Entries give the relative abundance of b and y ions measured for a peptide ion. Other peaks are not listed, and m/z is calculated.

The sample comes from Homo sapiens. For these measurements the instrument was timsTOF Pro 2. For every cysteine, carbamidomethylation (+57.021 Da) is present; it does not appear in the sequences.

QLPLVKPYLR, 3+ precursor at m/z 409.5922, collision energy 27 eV
(274.66;184) <y4++>
(288.20;88) <y2+>
(338.71;377) <y5++>
(388.24;202) <y6++>
(451.27;202) <y3+>
(493.31;139) <y8++>
(548.32;999) <y4+>
(676.41;254) <y5+>
(679.45;54) <b6+>
(775.48;402) <y6+>
(776.50;218) <b7+>
(888.57;189) <y7+>

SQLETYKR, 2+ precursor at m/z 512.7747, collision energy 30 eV
(216.10;295) <b2+>
(466.28;442) <y3+>
(567.32;999) <y4+>
(696.37;497) <y5+>
(809.45;595) <y6+>

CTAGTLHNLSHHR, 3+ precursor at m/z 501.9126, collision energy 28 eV
(262.09;128) <b2+>
(312.18;418) <y2+>
(325.18;366) <y5++>
(333.12;139) <b3+>
(371.17;465) <b7++>
(382.20;383) <y6++>
(449.24;453) <y3+>
(450.73;999) <y7++>
(491.19;122) <b5+>
(507.27;743) <y8++>
(536.27;593) <y4+>
(557.80;383) <y9++>
(586.31;743) <y10++>
(621.83;923) <y11++>
(649.35;953) <y5+>
(665.31;145) <b12++>
(672.35;93) <y12++>
(763.40;761) <y6+>
(900.45;343) <y7+>
(968.46;163) <b9+>
(1171.61;465) <y10+>

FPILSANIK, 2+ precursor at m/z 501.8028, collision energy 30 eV
(358.21;237) <b3+>
(374.24;449) <y3+>
(471.30;381) <b4+>
(532.31;415) <y5+>
(645.39;999) <y6+>
(758.48;85) <y7+>
(855.53;85) <y8+>

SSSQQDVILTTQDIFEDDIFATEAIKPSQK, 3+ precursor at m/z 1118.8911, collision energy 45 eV
(362.20;233) <y3+>
(459.26;320) <y4+>
(518.22;650) <b5+>
(587.35;204) <y5+>
(633.25;281) <b6+>
(732.32;213) <b7+>
(845.40;601) <b8+>
(846.43;233) <y15++>
(1098.05;999) <y19++>
(1199.09;572) <y21++>
(1255.64;388) <y22++>
(1312.18;233) <y23++>
(1361.71;213) <y24++>
(1419.23;213) <y25++>
(1448.71;252) <b26++>
(1516.75;223) <b14+>

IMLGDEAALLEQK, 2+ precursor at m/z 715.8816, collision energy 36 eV
(245.13;999) <b2+>
(358.22;549) <b3+>
(517.30;549) <y4+>
(530.26;692) <b5+>
(630.38;241) <y5+>
(701.42;856) <y6+>
(772.46;406) <y7+>
(801.38;362) <b8+>
(901.50;494) <y8+>
(1016.53;549) <y9+>
(1073.55;428) <y10+>
(1186.63;758) <y11+>